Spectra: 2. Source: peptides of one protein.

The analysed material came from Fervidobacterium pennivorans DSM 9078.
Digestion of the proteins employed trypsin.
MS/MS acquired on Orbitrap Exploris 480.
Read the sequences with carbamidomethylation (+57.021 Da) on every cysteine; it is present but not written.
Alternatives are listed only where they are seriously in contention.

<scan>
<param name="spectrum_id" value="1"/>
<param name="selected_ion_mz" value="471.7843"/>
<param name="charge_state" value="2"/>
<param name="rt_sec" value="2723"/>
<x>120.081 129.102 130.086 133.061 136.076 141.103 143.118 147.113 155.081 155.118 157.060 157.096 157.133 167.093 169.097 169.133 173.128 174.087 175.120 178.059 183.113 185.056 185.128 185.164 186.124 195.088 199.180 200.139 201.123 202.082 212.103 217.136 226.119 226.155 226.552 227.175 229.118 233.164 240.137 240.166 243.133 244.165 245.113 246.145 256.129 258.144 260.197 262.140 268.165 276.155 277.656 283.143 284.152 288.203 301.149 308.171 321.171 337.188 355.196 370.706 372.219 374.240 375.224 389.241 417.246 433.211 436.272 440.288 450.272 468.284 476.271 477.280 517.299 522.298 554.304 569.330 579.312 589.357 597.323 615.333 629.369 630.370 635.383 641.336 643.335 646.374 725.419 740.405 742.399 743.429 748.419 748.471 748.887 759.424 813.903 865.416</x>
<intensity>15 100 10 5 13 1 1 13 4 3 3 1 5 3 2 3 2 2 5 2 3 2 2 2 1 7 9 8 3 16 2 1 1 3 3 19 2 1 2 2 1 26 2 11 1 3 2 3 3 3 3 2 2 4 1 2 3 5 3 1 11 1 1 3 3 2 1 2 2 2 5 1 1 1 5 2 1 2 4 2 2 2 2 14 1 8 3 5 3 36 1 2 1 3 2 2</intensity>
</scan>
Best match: AKPGISLEK
Certainty: 99%
Alternatives: -
Ion assignments: y1-18 = 129.102 | y1-17 = 130.086 | y1 = 147.113 | b4-17^2 = 169.097 | b2-17 = 183.113 | b2 = 200.139 | y2-18 = 258.144 | int(PGI) = 268.165 | y2 = 276.155 | b4-17 = 337.188 | int(PGIS) = 355.196 | y7^2 = 372.219 | y3 = 389.241 | b5-17 = 450.272 | int(PGISL) = 468.284 | y4 = 476.271 | y5 = 589.357 | int(PGISLE) = 597.323 | y6 = 646.374 | y7-18 = 725.419 | y7 = 743.429

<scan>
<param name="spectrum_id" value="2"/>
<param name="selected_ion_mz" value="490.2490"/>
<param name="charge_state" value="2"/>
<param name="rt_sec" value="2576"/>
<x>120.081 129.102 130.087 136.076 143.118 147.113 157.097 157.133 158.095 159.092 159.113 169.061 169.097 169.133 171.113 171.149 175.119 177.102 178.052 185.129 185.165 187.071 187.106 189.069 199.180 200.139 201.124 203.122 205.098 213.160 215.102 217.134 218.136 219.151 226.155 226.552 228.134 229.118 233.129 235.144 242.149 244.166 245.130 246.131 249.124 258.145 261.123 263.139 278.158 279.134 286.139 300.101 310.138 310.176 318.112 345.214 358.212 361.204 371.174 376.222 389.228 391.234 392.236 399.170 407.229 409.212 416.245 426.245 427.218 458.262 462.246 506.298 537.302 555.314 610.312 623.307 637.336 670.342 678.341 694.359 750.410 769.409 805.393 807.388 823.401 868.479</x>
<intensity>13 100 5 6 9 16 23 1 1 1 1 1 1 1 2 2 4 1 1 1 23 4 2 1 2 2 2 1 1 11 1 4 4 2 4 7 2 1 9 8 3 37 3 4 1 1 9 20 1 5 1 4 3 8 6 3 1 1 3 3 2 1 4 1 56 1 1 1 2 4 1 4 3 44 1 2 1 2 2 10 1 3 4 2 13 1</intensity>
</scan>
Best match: GVEGMVPYK
Certainty: 99%
Alternatives: -
Ion assignments: a2 = 129.102 | y1-17 = 130.087 | Imm-Y = 136.076 | y1 = 147.113 | b2 = 157.097 | int(EG-18) = 169.061 | int(EG) = 187.071 | int(GM) = 189.069 | int(VE-28) = 201.124 | int(VE) = 229.118 | int(PY-28) = 233.129 | a3 = 258.145 | int(PY) = 261.123 | b3 = 286.139 | int(EGM-18) = 300.101 | y2 = 310.176 | int(EGM) = 318.112 | y3 = 407.229 | y4 = 506.298 | y5 = 637.336 | y6 = 694.359 | y7-18 = 805.393 | y7 = 823.401

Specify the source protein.
Inosine-5'-monophosphate dehydrogenase (guaB, H9UAF1).

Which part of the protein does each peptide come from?
AKPGISLEK (180-188), GVEGMVPYK (432-440).

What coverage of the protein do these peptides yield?
Coverage by residue: 18 of 504 (4%).